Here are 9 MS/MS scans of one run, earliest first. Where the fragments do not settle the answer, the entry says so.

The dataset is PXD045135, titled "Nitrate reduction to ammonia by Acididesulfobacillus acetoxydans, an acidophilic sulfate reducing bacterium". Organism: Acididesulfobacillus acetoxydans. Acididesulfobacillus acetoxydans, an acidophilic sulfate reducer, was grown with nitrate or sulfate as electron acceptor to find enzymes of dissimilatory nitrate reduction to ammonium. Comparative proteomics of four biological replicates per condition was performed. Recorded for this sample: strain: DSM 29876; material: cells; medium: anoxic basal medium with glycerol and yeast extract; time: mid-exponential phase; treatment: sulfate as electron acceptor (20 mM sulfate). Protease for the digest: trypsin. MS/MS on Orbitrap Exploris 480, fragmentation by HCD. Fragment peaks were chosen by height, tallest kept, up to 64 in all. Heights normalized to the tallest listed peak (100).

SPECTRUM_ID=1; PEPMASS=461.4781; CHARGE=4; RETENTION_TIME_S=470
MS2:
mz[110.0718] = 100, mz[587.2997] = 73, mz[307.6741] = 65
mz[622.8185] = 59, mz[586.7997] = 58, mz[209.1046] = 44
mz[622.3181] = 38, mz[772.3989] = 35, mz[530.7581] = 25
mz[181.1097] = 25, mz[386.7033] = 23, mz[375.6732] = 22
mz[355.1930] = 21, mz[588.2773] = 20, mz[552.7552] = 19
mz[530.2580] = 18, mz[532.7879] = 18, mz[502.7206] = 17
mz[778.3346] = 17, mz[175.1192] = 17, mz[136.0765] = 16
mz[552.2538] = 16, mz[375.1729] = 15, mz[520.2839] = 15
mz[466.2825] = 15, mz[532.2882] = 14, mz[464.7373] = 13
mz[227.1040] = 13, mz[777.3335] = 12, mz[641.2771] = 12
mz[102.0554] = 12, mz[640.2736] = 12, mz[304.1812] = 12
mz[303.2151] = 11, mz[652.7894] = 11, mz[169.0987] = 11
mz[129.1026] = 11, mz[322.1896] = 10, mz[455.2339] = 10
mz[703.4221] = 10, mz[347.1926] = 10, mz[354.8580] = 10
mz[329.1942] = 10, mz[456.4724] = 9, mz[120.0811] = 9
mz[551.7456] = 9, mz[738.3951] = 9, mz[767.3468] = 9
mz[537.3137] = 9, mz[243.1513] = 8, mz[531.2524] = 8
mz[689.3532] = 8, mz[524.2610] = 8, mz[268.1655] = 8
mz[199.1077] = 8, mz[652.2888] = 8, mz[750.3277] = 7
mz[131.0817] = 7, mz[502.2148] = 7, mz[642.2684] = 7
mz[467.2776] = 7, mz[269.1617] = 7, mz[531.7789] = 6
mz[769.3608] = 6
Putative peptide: SESRHALMAAGDERPGR via the M+3 peak, 90%
Modified residues: none
Source protein: Tryptophan synthase beta chain (trpB, A0A8S0VXM0)
Organism: Acididesulfobacillus acetoxydans
Fragment assignments:
102.06: immonium E
110.07: immonium H
175.12: y(1)+
243.15: y(4)++
307.67: y(5)++
322.19: internal HAL
329.19: y(3)+
456.47: precursor-NH3++++
464.74: y(9)++
530.26: y(10)++
530.76: y(10)++ isotope
586.80: y(11)++
587.30: y(11)++ isotope
622.32: y(12)++
622.82: y(12)++ isotope
769.36: y(7)-NH3+

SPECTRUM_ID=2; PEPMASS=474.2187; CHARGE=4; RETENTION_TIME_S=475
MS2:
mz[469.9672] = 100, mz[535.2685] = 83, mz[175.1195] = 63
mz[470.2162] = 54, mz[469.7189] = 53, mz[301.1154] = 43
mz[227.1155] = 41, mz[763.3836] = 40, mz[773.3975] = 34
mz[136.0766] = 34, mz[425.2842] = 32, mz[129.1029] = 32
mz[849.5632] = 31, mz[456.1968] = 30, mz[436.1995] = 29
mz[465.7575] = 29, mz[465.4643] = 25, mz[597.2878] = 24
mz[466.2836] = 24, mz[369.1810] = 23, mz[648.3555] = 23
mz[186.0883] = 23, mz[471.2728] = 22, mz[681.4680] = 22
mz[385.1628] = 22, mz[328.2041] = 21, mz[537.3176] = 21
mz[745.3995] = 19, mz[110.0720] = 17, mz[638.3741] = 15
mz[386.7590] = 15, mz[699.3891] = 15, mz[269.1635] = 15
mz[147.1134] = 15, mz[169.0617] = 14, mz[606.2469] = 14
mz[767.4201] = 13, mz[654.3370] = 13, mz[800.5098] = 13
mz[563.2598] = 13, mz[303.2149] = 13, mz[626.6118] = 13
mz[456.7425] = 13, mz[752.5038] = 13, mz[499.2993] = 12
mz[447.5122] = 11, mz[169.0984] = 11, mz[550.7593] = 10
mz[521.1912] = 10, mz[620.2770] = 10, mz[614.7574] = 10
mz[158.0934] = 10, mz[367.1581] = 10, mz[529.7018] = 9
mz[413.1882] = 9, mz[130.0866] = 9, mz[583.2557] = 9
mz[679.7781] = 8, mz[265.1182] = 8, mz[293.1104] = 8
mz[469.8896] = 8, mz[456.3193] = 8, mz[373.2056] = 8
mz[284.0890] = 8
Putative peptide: QADREGHPEVAEAYKR with a calcium ion in place of two protons (+37.947 Da); the site is not settled, 90%
Source protein: Ferritin- like diiron domain protein (DEACI_0288, A0A8S0WDX7)
Organism: Acididesulfobacillus acetoxydans
Fragment assignments:
110.07: immonium H
136.08: immonium Y
158.09: y(1)-NH3+
175.12: y(1)+
227.12: b(4)-H2O++
269.16: y(4)++
303.21: y(2)+
466.28: y(3)+
469.72: precursor-H2O++++
469.97: precursor-NH3++++
470.22: precursor-NH3++++ isotope
521.19: b(9)-NH3++
529.70: b(9)++
537.32: y(4)+
550.76: y(9)++
583.26: b(5)-NH3+
606.25: b(11)-NH3++
614.76: b(11)++
648.36: y(5)-H2O+

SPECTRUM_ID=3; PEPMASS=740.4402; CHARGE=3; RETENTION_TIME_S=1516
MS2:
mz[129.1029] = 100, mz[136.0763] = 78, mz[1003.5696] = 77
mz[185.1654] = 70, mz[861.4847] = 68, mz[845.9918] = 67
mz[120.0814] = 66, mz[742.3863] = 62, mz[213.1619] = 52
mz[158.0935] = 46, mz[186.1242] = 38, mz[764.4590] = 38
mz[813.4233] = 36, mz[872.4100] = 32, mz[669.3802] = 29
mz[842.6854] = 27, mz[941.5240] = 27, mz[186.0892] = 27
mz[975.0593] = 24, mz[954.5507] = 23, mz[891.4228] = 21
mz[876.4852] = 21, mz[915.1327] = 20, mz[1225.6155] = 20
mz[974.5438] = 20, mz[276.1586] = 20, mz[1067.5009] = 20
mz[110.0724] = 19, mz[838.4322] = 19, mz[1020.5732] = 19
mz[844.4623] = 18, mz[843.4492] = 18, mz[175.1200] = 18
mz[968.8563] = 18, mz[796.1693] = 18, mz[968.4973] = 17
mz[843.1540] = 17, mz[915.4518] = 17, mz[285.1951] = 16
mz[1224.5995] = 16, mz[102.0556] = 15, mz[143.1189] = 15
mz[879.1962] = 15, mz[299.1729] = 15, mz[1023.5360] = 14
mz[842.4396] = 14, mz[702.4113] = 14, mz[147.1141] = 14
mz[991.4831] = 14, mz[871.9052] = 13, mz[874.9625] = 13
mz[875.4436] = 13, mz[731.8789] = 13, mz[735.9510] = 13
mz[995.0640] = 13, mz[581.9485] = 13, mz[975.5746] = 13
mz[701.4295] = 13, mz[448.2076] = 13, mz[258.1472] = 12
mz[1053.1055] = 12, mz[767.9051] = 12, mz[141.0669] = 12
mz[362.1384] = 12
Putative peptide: LVVGKPLTLDQLKAPEGVANR via the M+1 peak, 90%
Modified residues: none
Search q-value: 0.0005
Source protein: 1-acyl-sn-glycerol-3-phosphate acyltransferase (DEACI_2599, A0A8S0VXL7)
Organism: Acididesulfobacillus acetoxydans
Fragment assignments:
102.06: immonium E
158.09: y(1)-NH3+
175.12: y(1)+
185.17: a(2)+
213.16: b(2)+
285.20: internal VGK
702.41: y(20)+++
742.39: y(7)+
813.42: y(8)+
861.48: y(16)++
941.52: y(9)+
995.06: y(19)-NH3++
1003.57: y(19)++
1053.11: y(20)++

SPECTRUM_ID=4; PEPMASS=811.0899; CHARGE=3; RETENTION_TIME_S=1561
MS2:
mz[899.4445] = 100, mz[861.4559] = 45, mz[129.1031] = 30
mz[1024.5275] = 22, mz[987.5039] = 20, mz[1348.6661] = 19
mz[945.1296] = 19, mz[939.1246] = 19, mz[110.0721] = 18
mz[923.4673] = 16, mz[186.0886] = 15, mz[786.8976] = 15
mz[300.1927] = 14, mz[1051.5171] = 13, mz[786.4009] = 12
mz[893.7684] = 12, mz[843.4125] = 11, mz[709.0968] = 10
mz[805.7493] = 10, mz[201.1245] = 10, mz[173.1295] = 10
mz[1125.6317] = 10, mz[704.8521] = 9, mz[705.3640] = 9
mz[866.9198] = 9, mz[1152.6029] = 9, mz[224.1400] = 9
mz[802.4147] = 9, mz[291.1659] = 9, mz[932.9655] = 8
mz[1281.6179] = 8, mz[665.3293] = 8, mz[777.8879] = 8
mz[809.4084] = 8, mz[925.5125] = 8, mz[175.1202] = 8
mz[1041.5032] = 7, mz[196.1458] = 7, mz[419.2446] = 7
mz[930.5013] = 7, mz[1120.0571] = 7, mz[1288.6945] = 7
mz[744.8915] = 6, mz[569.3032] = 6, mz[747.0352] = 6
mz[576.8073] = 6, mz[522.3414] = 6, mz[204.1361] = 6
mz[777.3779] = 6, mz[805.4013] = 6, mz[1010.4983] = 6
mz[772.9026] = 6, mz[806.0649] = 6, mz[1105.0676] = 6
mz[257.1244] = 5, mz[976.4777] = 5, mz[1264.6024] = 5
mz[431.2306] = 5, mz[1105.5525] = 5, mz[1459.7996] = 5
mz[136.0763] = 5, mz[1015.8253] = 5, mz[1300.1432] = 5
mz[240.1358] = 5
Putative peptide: ANAESVINSSGLYTVSN[-17.0265]GKVNPVK, 20%; ANAESVINSSGLYTVSNGKVN[-17.0265]PVK, 20%
Fragment assignments for the first candidate:
129.10: y(1)-H2O+
136.08: immonium Y
186.09: b(2)+
257.12: b(3)+
925.51: y(9)+
930.50: y(18)++
1125.63: y(11)+
1288.69: y(12)+

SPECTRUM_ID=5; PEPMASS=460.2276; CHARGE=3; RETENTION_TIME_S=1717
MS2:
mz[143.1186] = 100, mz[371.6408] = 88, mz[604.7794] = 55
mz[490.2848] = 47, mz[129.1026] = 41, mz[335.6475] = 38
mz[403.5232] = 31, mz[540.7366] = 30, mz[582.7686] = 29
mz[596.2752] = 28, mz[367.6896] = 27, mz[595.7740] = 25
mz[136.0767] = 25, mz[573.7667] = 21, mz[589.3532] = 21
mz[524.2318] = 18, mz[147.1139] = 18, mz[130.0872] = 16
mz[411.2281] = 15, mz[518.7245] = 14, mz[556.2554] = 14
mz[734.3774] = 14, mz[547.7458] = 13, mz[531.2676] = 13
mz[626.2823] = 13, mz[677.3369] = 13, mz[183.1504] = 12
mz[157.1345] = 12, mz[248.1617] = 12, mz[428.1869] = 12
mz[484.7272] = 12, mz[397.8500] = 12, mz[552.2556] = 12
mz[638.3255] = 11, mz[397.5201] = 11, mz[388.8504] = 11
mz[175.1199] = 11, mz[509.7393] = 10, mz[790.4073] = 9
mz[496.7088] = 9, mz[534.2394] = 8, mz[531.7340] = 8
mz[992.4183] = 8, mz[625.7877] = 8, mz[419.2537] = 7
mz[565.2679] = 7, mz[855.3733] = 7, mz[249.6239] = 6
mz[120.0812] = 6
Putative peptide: GLPGTYDLIYTK, carrying a potassium ion in place of a proton (+37.956 Da) at an undetermined site, 90%
Source protein: Periplasmic oligopeptide-binding protein (DEACI_1014, A0A8S0WWL1)
Organism: Acididesulfobacillus acetoxydans
Fragment assignments:
129.10: y(1)-H2O+
130.09: y(1)-NH3+
136.08: immonium Y
143.12: a(2)+
147.11: y(1)+
248.16: y(2)+
411.23: y(3)+
547.75: y(9)-NH3++
556.26: y(9)++
595.77: y(10)-H2O++
596.28: y(10)-NH3++
604.78: y(10)++
855.37: b(8)+

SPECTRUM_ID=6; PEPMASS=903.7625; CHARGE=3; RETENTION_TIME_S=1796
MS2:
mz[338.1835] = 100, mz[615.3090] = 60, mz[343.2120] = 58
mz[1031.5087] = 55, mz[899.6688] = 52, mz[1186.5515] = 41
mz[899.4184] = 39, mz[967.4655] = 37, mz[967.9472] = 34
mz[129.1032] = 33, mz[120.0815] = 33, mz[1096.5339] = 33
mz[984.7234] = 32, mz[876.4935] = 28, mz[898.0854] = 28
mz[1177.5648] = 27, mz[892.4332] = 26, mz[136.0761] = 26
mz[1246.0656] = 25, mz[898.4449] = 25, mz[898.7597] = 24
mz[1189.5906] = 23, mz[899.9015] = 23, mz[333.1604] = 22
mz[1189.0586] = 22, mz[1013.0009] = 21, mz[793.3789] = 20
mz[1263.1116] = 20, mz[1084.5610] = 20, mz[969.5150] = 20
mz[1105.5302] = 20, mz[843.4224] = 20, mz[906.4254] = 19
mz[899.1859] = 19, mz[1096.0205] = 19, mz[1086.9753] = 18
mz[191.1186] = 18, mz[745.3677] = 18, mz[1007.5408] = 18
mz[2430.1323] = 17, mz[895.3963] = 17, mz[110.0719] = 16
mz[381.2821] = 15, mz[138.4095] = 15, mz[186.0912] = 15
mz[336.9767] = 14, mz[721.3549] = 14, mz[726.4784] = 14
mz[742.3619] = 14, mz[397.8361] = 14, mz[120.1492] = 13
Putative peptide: AFNWEKEQ[+0.9840]YAPDFPVGYGRDYR, 80%
Fragment assignments:
120.08: immonium F
136.08: immonium Y
191.12: a(2)+
333.16: b(3)+
338.18: y(2)+
615.31: y(10)++
721.35: y(12)++
898.09: precursor-NH3+++
967.47: y(8)-H2O+
1031.51: y(17)++
1096.02: y(18)++
1186.55: b(20)++
1189.06: y(19)++
1246.07: y(20)++

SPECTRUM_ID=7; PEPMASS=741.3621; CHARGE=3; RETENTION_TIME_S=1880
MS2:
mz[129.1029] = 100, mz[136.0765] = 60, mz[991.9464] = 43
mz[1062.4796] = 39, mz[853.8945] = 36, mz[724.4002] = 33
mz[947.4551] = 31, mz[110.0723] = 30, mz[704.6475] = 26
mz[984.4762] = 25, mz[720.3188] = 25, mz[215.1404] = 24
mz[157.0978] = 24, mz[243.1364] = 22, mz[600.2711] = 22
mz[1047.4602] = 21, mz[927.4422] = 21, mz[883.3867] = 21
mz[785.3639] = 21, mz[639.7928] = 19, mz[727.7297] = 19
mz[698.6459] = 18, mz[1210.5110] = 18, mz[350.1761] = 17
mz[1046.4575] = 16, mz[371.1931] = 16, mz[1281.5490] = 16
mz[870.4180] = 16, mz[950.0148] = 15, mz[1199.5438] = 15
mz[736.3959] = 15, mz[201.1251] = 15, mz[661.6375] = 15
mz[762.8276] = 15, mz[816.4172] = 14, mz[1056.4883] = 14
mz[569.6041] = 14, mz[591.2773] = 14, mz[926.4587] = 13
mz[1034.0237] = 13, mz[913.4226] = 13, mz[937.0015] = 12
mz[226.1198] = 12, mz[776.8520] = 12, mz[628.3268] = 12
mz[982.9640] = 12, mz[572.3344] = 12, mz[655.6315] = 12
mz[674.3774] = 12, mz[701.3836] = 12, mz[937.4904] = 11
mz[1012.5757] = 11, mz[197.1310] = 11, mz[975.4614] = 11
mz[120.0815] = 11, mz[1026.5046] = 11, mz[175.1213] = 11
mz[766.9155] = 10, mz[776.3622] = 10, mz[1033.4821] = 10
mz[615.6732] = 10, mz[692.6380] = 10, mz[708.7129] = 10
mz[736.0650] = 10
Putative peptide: no confident match

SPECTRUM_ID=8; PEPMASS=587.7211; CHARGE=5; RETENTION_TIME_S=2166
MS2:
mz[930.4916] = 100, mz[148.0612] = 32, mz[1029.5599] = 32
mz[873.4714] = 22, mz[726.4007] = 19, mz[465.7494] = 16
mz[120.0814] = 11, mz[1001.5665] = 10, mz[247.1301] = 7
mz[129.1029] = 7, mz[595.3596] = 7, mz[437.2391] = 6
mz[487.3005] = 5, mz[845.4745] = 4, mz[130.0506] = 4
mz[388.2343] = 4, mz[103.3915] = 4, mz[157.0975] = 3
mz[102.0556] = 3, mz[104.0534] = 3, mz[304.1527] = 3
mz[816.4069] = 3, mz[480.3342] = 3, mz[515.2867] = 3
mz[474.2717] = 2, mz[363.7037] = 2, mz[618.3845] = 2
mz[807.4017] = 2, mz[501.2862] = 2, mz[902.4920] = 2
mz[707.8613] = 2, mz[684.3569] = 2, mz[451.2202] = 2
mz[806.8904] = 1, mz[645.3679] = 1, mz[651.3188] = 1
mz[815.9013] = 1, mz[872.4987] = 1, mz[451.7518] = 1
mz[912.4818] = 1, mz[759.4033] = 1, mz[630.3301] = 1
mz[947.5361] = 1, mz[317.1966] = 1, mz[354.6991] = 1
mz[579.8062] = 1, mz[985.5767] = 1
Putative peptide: unassigned

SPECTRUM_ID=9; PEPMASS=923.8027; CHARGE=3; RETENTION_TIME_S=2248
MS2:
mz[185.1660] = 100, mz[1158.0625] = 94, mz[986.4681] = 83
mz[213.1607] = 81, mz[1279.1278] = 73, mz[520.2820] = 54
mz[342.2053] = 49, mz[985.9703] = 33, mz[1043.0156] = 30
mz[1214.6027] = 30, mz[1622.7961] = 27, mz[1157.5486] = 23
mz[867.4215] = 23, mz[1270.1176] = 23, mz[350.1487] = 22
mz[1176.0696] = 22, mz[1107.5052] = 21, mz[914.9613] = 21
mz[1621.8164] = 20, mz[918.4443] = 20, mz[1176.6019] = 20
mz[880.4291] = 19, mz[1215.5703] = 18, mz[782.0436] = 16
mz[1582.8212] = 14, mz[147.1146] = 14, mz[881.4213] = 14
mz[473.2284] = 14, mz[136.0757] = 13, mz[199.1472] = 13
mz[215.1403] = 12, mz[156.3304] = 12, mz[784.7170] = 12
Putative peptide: LVEITELPDHPWFTASQ[+0.9840]FHPEFK, 75%
Fragment assignments:
147.11: y(1)+
185.17: a(2)+
213.16: b(2)+
215.14: internal IT
342.21: b(3)+
350.15: internal PDH
473.23: internal EITE
520.28: y(4)+
880.43: y(14)++
986.47: y(16)++
1043.02: y(17)++
1158.06: y(19)++
1214.60: y(20)++
1270.12: y(21)-H2O++
1279.13: y(21)++
1622.80: y(13)+